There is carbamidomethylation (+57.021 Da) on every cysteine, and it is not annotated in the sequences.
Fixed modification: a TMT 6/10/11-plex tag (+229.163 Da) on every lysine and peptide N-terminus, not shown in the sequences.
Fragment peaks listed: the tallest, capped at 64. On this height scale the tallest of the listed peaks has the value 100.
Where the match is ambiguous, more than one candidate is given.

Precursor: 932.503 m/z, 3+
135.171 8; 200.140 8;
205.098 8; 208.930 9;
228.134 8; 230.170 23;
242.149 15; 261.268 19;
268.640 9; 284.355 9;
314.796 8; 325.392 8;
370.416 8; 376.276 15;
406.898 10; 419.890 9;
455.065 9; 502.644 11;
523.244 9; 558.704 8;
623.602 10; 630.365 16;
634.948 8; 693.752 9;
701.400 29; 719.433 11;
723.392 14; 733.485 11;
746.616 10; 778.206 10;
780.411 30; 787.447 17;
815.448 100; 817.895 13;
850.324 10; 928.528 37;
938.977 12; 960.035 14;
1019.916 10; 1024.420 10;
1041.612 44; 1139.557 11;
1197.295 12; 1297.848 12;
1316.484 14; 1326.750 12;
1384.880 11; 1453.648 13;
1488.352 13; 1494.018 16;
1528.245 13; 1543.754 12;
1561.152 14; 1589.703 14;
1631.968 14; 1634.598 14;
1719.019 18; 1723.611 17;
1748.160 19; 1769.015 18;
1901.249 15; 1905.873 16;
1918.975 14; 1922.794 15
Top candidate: VTEAANILQELQVETFGSMEK - good, 90%
Mods: only the fixed ones
Molecular formula: C117[13C]8H205N27[15N]2O40S
Calculated mass: 2794.4828 Da
Matched intensity: 35%
Bond coverage: 8 of 20
Stretches of unproven order: V1-A4, Q9-F16, S18-E20
Marked peaks: 230.170 = whole tag | 376.276 = y_1+ | 630.365 = b_4+ | 701.400 = b_5+ | 723.392 = y_4+ | 780.411 = y_5+ | 787.447 = a_6+ | 815.448 = b_6+ | 928.528 = b_7+ | 1041.612 = b_8+ | 1139.557 = y_8-H2O+

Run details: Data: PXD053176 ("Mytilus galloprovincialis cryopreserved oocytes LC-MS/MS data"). The material is from Mytilus galloprovincialis. Sample details: material: oocytes; multiplexed conditions: seawater control, DMSO 1.5 M, ethylene glycol 1.5 M, each cryoprotectant with flash freezing or monitored slow freezing; fraction: 5. Protease: trypsin. Data were collected on LTQ Orbitrap Elite.